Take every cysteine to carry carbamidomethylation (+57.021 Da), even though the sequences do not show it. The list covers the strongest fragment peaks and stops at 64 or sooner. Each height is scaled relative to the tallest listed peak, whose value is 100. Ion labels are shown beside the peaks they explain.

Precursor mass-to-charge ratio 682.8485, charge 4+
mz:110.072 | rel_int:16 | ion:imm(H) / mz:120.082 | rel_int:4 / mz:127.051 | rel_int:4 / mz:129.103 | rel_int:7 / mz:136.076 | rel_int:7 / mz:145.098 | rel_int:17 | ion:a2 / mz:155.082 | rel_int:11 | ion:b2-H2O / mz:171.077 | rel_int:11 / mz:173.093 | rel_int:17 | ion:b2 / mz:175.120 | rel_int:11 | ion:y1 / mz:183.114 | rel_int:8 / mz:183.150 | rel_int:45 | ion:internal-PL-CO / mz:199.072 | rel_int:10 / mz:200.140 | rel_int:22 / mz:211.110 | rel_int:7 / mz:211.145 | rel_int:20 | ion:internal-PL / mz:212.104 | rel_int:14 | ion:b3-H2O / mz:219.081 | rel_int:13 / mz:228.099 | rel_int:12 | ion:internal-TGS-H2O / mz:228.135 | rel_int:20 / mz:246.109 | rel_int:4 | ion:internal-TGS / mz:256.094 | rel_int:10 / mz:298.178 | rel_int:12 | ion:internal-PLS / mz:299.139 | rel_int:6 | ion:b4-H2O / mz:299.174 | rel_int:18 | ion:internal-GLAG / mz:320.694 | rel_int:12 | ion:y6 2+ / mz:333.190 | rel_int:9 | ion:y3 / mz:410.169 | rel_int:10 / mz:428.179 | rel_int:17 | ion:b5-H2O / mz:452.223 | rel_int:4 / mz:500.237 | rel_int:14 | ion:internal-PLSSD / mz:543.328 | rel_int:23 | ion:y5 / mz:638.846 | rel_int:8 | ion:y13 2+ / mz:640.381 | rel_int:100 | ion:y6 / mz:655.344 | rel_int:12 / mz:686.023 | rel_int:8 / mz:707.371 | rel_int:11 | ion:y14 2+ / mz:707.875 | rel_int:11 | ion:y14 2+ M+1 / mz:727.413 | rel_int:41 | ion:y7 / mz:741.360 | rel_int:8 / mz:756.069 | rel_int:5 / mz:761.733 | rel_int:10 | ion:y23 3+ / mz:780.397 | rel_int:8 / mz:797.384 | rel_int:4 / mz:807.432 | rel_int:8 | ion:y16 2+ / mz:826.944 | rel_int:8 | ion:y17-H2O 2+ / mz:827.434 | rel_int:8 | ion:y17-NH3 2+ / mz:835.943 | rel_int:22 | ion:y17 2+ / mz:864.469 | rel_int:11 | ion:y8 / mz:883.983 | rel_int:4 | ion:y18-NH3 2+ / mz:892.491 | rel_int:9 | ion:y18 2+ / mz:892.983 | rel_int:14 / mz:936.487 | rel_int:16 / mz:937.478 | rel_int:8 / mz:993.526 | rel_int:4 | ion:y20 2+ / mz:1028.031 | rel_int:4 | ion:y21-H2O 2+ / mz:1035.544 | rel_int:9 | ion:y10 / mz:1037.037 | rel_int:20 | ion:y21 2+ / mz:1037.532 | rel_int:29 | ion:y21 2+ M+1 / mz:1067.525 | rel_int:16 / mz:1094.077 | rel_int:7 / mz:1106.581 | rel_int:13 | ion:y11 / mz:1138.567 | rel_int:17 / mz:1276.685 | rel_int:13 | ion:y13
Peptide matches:
1. ATGSEPLSSDLGSLHGLAGNHSPPISAR: 0.99
Modifications: none
Chemical formula: C115H186N36O41
Bonds covered: 17 of 27
Observed mass: 2727.365 Da

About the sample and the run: The sample originates from Homo sapiens. Precursor fragmentation: HCD.